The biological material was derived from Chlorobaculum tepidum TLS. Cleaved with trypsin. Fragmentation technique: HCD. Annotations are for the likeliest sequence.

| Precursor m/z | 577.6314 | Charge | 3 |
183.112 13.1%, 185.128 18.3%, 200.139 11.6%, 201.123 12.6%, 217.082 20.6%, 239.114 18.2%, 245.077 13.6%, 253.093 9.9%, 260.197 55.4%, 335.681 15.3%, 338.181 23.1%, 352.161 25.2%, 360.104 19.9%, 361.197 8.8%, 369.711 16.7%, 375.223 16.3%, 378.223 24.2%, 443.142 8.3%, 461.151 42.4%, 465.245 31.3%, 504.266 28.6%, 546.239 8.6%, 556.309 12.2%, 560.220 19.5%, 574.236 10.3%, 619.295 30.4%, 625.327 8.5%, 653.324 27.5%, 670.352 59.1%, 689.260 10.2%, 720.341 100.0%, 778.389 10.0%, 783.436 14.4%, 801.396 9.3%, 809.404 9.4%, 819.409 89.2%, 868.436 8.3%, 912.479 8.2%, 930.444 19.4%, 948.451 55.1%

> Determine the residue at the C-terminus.
That is lysine (K).

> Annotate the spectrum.
| m/z | ion |
|---|---|
| 260.197 | y2 |
| 375.223 | y3 |
| 504.266 | y4 |
| 619.295 | y5 |
| 720.341 | y6 |
| 819.409 | y7 |
| 948.451 | y8 |
| 809.404 | y14++ |
| 185.128 | b2 |
| 556.309 | b5 |
| 670.352 | b6 |
| 335.681 | b6++ |
| 783.436 | b7 |
| 912.479 | b8 |
| 352.161 | y6-NH3++ |
| 801.396 | y7-H2O |
| 930.444 | y8-H2O |
| 653.324 | b6-NH3 |
| 183.112 | internal VT-H2O |
| 200.139 | internal AK |
| 201.123 | internal VT |
| 217.082 | internal TD |
| 245.077 | internal DE |
| 360.104 | internal DED |
| 461.151 | internal TDED |

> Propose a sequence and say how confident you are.
IAKENNLEVTDEDIK (0.99)

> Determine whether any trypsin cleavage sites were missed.
The count is 1, after K3.

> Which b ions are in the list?
b2, b5, b6, b7 and b8.

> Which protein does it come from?
Trigger factor (tig, Q8KB57), residues 351 to 365.

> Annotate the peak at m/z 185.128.
Identity of m/z 185.128: b2 - the first 2 residues (IA), charge 1+.